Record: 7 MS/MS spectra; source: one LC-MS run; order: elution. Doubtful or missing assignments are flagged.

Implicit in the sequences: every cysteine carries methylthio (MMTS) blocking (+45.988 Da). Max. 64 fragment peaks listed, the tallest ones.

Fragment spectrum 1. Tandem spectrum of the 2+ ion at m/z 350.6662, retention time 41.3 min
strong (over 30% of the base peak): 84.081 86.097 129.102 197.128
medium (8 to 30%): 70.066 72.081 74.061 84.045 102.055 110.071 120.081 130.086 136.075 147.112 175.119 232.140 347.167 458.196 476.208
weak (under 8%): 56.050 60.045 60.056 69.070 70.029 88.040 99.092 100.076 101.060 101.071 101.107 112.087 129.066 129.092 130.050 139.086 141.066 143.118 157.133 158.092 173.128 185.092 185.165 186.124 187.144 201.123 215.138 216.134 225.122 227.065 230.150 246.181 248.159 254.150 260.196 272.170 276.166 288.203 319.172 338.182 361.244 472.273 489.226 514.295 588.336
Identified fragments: -
Possible sequences: unassigned

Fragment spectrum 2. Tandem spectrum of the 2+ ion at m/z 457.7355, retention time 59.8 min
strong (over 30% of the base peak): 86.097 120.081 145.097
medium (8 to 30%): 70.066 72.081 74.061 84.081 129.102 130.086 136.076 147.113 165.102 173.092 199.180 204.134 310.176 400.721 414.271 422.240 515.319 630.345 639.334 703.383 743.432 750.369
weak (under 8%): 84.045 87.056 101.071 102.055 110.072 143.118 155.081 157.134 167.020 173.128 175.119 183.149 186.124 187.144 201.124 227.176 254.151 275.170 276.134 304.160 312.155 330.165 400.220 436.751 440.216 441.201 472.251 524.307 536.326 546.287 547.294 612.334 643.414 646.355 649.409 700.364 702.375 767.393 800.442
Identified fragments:
m/z 74.061: imm(T)
m/z 84.045: imm(Q-NH3)
m/z 84.081: imm(K-NH3)
m/z 86.097: imm(L/I)
m/z 101.071: imm(Q)
m/z 120.081: imm(F)
m/z 129.102: y(1)-H2O
m/z 130.086: y(1)-NH3
m/z 136.076: imm(Y)
m/z 147.113: y(1)
m/z 276.134: b(2)
m/z 310.176: y(2)
m/z 312.155: int. DTL-H2O
m/z 330.165: int. DTL
m/z 524.307: y(4)
m/z 639.334: y(5)
m/z 750.369: y(6)-NH3
m/z 767.393: y(6)
Possible sequences:
- FQDTLYK, probability 85%
From protein: Cytochrome b-c1 complex subunit 10, mitochondrial (QCR10, P37299) | Residues whose order the peaks leave open: T4-L5
Looks chimeric with: TAIDTPLGK (2+), giving b(2) 173.092, y(2) 204.134, y(4) 414.271, y(5) 515.319, y(6) 630.345, y(7) 743.432

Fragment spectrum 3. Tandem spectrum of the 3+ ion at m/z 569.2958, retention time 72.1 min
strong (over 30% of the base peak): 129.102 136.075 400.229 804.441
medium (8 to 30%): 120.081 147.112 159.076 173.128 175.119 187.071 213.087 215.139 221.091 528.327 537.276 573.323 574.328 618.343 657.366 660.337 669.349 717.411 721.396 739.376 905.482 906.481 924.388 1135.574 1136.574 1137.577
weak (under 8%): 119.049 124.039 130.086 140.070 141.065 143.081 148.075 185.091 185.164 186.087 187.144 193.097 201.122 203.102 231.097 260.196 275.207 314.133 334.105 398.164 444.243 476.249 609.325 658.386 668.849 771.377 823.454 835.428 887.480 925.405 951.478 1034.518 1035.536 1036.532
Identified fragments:
m/z 129.102: y(1)-H2O
m/z 130.086: y(1)-NH3
m/z 136.075: imm(Y)
m/z 143.081: b(2)
m/z 147.112: y(1)
m/z 609.325: y(5)
m/z 771.377: b(15)-H2O²⁺
m/z 823.454: y(7)
Possible sequences:
- AAQKGDSPQTLYELGK, probability 70%
Looks chimeric with: YGM(+15.99)SITETFEKPQR (3+), giving y(1) 175.119, b(2) 221.091, y(3) 400.229, y(4) 528.327, y(5) 657.366, y(6) 804.441, y(7) 905.482, y(9) 1135.574

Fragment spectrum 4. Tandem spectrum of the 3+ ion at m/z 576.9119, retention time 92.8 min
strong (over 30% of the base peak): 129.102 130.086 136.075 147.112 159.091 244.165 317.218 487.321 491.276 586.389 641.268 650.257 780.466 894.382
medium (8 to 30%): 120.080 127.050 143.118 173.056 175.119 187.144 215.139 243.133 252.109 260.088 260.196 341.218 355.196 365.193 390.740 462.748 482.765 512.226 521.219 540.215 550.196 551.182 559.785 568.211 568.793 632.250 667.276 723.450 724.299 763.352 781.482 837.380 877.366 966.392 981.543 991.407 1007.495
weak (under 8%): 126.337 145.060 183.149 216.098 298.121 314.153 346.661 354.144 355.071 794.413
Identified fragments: -
Possible sequences: no confident match

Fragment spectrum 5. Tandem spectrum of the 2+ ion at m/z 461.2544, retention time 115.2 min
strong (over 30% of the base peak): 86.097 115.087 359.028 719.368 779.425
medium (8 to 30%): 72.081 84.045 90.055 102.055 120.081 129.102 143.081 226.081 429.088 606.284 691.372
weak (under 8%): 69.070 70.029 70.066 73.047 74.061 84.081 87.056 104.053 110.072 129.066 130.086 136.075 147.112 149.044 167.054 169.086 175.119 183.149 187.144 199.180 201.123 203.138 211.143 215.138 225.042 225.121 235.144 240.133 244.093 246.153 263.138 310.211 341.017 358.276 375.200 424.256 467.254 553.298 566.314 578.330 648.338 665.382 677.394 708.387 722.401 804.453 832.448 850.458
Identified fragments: -
Possible sequences: not identified

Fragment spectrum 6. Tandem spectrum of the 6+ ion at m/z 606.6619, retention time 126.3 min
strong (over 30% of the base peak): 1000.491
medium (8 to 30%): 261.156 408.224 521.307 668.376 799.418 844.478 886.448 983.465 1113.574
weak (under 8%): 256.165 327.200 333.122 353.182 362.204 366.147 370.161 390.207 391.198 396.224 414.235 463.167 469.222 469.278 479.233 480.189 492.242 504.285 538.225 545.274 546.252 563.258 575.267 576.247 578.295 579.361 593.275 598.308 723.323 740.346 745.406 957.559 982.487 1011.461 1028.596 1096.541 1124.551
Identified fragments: -
Possible sequences: no confident match

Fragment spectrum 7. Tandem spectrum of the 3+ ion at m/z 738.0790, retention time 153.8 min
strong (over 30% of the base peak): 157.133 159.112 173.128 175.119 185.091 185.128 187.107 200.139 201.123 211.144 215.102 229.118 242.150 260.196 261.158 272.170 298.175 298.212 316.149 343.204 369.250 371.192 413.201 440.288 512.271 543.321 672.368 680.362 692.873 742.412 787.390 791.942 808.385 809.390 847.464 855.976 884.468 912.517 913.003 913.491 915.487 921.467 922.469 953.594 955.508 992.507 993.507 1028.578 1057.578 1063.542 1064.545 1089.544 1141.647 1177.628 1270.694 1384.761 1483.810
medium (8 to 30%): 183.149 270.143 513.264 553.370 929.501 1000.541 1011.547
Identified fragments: -
Possible sequences: not identified
Seems to contain ions of: IAILAAISAM(+15.99)VDAAK (2+), giving b(2) 185.128, b(3) 298.212, b(6) 553.370, y(8) 808.385, y(9) 921.467, y(10) 992.507, y(11) 1063.542

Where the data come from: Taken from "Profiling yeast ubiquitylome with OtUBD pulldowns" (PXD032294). The sample is from Saccharomyces cerevisiae. Recorded for this sample: material: whole cell lysate, affinity pulldown eluate; medium: YPD; time: mid-exponential phase. Enzymatic digestion was performed using trypsin. Which instrument? Q Exactive.